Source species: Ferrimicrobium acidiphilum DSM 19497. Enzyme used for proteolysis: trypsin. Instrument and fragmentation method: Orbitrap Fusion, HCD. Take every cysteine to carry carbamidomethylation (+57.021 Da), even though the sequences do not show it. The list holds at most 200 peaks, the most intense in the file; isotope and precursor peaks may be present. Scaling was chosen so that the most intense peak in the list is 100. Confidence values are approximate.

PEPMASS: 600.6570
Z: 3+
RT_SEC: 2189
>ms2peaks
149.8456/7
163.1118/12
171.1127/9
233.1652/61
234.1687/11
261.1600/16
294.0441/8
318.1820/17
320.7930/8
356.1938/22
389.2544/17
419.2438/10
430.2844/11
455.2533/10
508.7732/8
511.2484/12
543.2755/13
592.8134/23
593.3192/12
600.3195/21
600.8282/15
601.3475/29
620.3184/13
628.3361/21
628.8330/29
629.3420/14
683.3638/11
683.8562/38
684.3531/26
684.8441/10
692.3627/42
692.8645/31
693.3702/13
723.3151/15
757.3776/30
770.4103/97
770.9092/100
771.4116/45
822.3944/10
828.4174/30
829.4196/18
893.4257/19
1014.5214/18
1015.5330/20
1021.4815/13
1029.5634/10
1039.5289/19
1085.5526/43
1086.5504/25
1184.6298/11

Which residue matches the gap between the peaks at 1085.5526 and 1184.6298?
The gap is 99.0772, which matches valine (V), residue mass 99.0684.

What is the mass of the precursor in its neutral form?
It is 1798.949 Da, since (m/z − 1.00728) × 3 gives that value.

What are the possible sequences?
  FLGVQAVASVAHSNPFR - very strong

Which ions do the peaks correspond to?
171.11: LG internal, 233.17: a2, 234.17: a2 13C, 261.16: b2, 318.18: b3, 356.19: GVQA internal, 419.24: y3, 543.28: y10^2, 592.81: y11^2, 593.32: y11^2 13C, 620.32: y5, 628.34: y12^2, 628.83: y12^2 13C, 683.36: y13-H2O^2, 683.86: y13-NH3^2, 684.35: y13-NH3^2 13C, 692.36: y13^2, 692.86: y13^2 13C, 693.37: y13^2 13C2, 757.38: y6, 770.41: y15^2, 770.91: y15^2 13C, 771.41: y15^2 13C2, 828.42: y7, 829.42: y7 13C, 1014.52: y9, 1015.53: y9 13C, 1085.55: y10, 1086.55: y10 13C, 1184.63: y11

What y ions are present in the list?
y3, y5, y6, y7, y9, y10, y11, y12, y13 and y15.

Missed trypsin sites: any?
None were missed.